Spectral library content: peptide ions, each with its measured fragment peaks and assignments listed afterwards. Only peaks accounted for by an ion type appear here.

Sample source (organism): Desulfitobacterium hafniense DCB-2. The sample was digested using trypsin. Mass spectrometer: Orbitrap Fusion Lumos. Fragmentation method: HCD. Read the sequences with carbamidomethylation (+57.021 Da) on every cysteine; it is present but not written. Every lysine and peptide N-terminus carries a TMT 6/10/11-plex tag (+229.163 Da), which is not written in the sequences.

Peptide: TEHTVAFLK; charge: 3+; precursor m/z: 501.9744
110.073 399 imm(H)
120.082 131 imm(F)
173.131 138 TV-CO internal
201.126 57 TV internal
230.173 255 tag ion
290.162 27 b3-H2O++
299.168 914 b3++
331.223 87 b1
340.687 999 b4-H2O++
349.692 773 b4++
376.281 710 y1
390.222 146 b5-H2O++
399.228 88 b5++
425.741 75 b6-H2O++
432.272 114 a2
434.746 110 b6++
460.267 851 b2
489.367 570 y2
569.333 113 a3
597.328 299 b3
636.437 388 y3
680.367 65 b4-H2O
698.377 80 b4
707.475 530 y4
806.545 91 y5
Reliability: 0.99

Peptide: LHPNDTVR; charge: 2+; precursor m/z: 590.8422
110.072 366 imm(H)
158.094 82 y1-NH3
173.130 137 TV-CO internal
175.121 689 y1
201.125 75 TV internal
212.105 136 PN internal
230.172 999 tag ion
235.121 137 HP internal
274.190 100 y2
315.262 458 a1
327.133 278 PND internal
343.258 813 b1
346.212 72 b4++
375.238 839 y3
403.725 263 b5++
419.715 74 y7++
428.181 179 PNDT internal
445.244 165 b6-H2O++
452.322 295 a2
480.318 764 b2
490.266 82 y4
587.283 108 y5-NH3
684.336 201 y6-NH3
701.362 849 y6
806.441 305 b5
838.422 482 y7
907.488 84 b6
Reliability: 0.99